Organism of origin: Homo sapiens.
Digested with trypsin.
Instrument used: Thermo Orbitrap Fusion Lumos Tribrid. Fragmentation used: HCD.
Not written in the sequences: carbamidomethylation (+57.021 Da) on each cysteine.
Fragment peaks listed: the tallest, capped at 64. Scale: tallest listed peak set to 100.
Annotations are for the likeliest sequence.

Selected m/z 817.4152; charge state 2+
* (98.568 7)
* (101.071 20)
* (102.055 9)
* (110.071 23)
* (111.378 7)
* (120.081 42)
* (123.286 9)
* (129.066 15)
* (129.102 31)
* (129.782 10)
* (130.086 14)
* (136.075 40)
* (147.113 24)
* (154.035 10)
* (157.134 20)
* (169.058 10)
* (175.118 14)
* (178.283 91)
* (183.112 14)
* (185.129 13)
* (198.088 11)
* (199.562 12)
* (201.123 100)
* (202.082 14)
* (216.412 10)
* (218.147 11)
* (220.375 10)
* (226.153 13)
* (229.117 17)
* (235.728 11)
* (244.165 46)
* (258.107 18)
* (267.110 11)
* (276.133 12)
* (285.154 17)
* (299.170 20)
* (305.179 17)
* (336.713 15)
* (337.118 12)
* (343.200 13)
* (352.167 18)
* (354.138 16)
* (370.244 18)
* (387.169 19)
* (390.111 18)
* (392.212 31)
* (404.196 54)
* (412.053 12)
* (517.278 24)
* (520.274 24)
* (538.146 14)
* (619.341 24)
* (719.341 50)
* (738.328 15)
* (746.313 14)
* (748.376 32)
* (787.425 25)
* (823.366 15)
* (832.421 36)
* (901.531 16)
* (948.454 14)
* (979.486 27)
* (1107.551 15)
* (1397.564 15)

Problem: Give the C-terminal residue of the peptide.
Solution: Lysine (K).

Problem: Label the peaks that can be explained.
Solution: y3 at 404.196 | y6 at 719.341 | y2 at 244.165 | Imm-F at 120.081 | y7 at 832.421 | y1-H2O at 129.102 | y8 at 979.486 | y4 at 517.278 | y1 at 147.113 | Imm-Q at 101.071 | b4 at 299.170 | a2 at 157.134 | y3-NH3 at 387.169 | internal AGGV at 285.154 | y9 at 1107.551 | y1-NH3 at 130.086 | b2 at 185.129 | y2-H2O at 226.153 | Imm-E at 102.055

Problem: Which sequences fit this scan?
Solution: LAGGVEQFISDICPK, 0.99